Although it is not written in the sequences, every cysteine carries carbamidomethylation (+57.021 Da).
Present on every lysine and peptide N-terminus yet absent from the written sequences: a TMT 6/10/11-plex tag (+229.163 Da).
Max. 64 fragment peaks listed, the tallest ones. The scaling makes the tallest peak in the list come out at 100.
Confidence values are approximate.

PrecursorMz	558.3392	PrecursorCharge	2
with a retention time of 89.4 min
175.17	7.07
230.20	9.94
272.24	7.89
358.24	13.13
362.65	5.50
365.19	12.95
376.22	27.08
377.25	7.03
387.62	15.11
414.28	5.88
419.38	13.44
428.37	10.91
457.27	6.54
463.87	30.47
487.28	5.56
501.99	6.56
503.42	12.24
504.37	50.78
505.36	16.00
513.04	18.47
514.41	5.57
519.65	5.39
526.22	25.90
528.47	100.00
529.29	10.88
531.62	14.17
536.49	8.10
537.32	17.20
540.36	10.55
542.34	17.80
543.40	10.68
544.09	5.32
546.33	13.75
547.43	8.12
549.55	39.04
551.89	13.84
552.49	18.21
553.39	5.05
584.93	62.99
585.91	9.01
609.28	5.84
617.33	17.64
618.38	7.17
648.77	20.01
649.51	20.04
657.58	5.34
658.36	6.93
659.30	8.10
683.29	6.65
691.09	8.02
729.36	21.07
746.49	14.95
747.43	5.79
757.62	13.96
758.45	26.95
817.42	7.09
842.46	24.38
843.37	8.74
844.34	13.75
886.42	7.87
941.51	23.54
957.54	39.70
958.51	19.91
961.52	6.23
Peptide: QVSNAIVR - 0.99
Molecular formula: C45[13C]4H87N14[15N]O14; Bonds covered: 6 of 7; Protein match: Myeloperoxidase (Mpo, A0A0G2K1A2); Species: Rattus norvegicus; Measured neutral mass: 1114.664 Da
Assignments: y1 = 175.17 | y6 = 659.30 | y7 = 758.45 | b1 = 358.24 | b2 = 457.27 | b4 = 658.36 | b5 = 729.36 | b6 = 842.46 | b7 = 941.51 | b3-H2O = 526.22 | prec-H2O(2+) = 549.55 | b6 M+1 = 843.37

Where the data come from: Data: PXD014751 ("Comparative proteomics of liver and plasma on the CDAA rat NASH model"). Sample source (organism): Rattus norvegicus. Sample details: strain: Han Wistar (RjHan:WI); time: 12 weeks on diet; diet: CDAA and CSAA animals mixed in one TMT plex. The proteins were cleaved with trypsin. Mass spectrometer Orbitrap Fusion Lumos, fragmentation CID. MS2 resolution: low (0.5 m/z tolerance).